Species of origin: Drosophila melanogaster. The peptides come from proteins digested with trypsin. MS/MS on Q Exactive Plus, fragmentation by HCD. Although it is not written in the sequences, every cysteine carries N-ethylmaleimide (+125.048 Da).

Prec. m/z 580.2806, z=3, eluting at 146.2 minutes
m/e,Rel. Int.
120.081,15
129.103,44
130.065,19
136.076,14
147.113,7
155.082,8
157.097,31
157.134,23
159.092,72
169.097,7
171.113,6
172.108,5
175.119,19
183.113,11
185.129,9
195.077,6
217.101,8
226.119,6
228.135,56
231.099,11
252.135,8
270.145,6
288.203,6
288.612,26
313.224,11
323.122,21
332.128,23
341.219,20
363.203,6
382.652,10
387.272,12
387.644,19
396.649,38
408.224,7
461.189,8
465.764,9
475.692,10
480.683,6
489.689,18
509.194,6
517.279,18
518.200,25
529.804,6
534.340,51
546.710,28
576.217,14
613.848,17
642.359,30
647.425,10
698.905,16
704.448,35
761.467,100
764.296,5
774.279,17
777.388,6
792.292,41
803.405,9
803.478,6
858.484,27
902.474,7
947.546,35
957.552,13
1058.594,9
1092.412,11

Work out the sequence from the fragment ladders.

The precursor is at m/z 580.2806, its charge is 3+, and its neutral mass is 1737.820 Da.

Starting from water plus a proton (19.018), the y series reads from the C-terminus:
y1 175.119: +156.101 = R
y2 288.203: +113.084 = L/I
y3 387.272: +99.069 = V
y4 534.340: +147.068 = F
y5 647.425: +113.085 = L/I
y6 704.448: +57.023 = G
y7 761.467: +57.019 = G
y8 947.546: +186.079 = W
From the end of the y ladder to the whole peptide (MH+): 791.28 = a gap (residues unknown)

b ions read from the N-terminal end; the starting point is a proton (1.007):
b 461.189: +460.182 = a gap (residues unknown)
b 576.217: +115.028 = D
b 792.292: +216.075 = tentatively D + T, or E + S, order unknown
b 1092.412: +300.120 = tentatively H + Y, or N + W, order unknown

Partial sequence: <460.182>D<216.075>WGGLFVLR. L = Leu or Ile.

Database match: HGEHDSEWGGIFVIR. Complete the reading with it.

Gap 460.182 -> HGEH (460.182)
Gap 216.075 -> SE (216.075)
Peptide mass: 1737.822 Da (calculated).

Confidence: 99%
What each peak is: 120.081 (Imm-F), 159.092 (Imm-W), 171.113 (GI internal), 175.119 (y_1), 228.135 (GGI internal), 231.099 (b_4^2), 288.203 (y_2), 288.612 (b_5^2), 323.122 (b_6-H2O^2), 332.128 (b_6^2), 387.272 (y_3), 387.644 (b_7-H2O^2), 396.649 (b_7^2), 461.189 (b_4), 465.764 (y_8-NH3^2), 480.683 (b_8-H2O^2), 489.689 (b_8^2), 509.194 (b_9-H2O^2), 518.200 (b_9^2), 534.340 (y_4), 546.710 (b_10^2), 576.217 (b_5), 647.425 (y_5), 704.448 (y_6), 761.467 (y_7), 764.296 (a_7), 774.279 (b_7-H2O), 792.292 (b_7), 947.546 (y_8), 1092.412 (b_10)